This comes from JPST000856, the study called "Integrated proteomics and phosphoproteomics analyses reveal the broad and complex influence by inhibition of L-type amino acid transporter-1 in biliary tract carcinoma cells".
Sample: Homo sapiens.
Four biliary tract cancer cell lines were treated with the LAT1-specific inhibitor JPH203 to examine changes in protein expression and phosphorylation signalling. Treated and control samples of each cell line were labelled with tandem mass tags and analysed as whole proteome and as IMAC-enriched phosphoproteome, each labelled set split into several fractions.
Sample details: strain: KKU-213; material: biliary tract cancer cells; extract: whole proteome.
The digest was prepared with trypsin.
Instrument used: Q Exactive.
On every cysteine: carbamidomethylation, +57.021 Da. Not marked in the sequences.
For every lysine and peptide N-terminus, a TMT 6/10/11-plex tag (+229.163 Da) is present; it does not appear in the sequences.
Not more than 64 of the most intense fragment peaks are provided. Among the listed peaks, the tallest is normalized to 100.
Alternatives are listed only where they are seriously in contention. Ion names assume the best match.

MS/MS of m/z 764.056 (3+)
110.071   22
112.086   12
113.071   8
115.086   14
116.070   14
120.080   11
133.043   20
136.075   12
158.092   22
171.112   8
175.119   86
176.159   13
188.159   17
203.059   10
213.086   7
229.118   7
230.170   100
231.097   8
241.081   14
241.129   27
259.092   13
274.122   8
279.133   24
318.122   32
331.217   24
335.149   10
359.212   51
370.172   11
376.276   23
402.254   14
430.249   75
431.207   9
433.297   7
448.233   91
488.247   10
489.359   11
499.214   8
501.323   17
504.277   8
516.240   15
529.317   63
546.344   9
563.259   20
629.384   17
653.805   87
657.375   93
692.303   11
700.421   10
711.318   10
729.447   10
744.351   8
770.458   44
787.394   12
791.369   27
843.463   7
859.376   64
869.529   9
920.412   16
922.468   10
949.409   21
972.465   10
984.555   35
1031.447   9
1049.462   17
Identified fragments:
| m/z | ion |
|---|---|
| 175.119 | y1 |
| 335.149 | y2 |
| 448.233 | y3 |
| 563.259 | y4 |
| 692.303 | y5 |
| 791.369 | y6 |
| 920.412 | y7 |
| 1049.462 | y8 |
| 653.805 | y10++ |
| 711.318 | y11++ |
| 359.212 | b1 |
| 430.249 | b2 |
| 529.317 | b3 |
| 657.375 | b4 |
| 770.458 | b5 |
| 869.529 | b6 |
| 984.555 | b7 |
| 158.092 | y1-NH3 |
| 318.122 | y2-NH3 |
| 431.207 | y3-NH3 |
| 1031.447 | y8-H2O |
| 331.217 | a1 |
| 402.254 | a2 |
| 501.323 | a3 |
| 629.384 | a4 |
| 171.112 | AV internal |
| 229.118 | EV internal |
| 231.097 | EE-CO internal |
| 241.081 | EE-H2O internal |
| 259.092 | EE internal |
| 274.122 | LC internal |
| 516.240 | TREE internal |
| 112.086 | Imm-R-NH3 |
| 133.043 | Imm-C(cam) |
| 230.170 | cleaved tag |
Hits:
1) EAVQLVN[Deamidated]TREEVEDLCR 0.99
Chemical formula: C92[13C]4H161N26[15N]O35S | Theoretical neutral mass: 2289.1474 Da | Backbone bonds with an ion: 15 of 16 | Organism: Homo sapiens